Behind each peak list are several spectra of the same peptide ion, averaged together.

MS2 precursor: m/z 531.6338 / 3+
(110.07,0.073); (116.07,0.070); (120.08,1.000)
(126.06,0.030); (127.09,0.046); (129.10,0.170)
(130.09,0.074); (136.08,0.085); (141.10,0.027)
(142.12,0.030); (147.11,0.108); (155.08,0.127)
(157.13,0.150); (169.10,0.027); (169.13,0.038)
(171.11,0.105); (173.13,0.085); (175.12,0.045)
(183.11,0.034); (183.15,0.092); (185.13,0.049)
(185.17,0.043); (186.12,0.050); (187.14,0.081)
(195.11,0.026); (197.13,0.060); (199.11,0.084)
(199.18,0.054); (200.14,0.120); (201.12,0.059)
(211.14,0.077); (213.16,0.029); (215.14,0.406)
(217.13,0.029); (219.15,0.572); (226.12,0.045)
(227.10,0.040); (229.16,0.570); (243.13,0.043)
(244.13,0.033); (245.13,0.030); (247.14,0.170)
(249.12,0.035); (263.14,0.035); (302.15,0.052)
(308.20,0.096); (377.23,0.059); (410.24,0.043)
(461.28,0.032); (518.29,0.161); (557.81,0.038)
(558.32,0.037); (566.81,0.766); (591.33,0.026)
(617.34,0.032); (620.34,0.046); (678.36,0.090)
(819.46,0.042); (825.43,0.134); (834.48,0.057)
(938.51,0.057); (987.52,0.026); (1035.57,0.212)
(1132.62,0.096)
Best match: FVITPPLFSMQGKK
Conf.: confident
Share of listed intensity explained: 68% | Cleavages seen: 9 of 13 | Residues whose order the peaks leave open: F1-V2, M10-K13
Peak labels:
m/z 147.11: y(1)+
m/z 591.33: y(5)+
m/z 678.36: y(6)+
m/z 825.43: y(7)+
m/z 938.51: y(8)+
m/z 1035.57: y(9)+
m/z 518.29: y(9)++
m/z 1132.62: y(10)+
m/z 566.81: y(10)++
m/z 617.34: y(11)++
m/z 247.14: b(2)+
m/z 461.28: b(4)+
m/z 129.10: y(1)-H2O+
m/z 130.09: y(1)-NH3+
m/z 557.81: y(10)-H2O++
m/z 219.15: a(2)+
m/z 171.11: TP-CO internal
m/z 183.15: PL-CO internal
m/z 185.17: VI-CO internal
m/z 186.12: GK internal
m/z 187.14: IT-CO internal
m/z 195.11: PP internal
m/z 197.13: IT-H2O internal
m/z 199.11: TP internal
m/z 211.14: PL internal
m/z 213.16: VI internal
m/z 215.14: IT internal
m/z 308.20: PPL internal
m/z 120.08: immonium F
m/z 558.32: y(10)-H2O++ isotope

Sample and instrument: Sample from Escherichia coli. Fragmentation was done with HCD.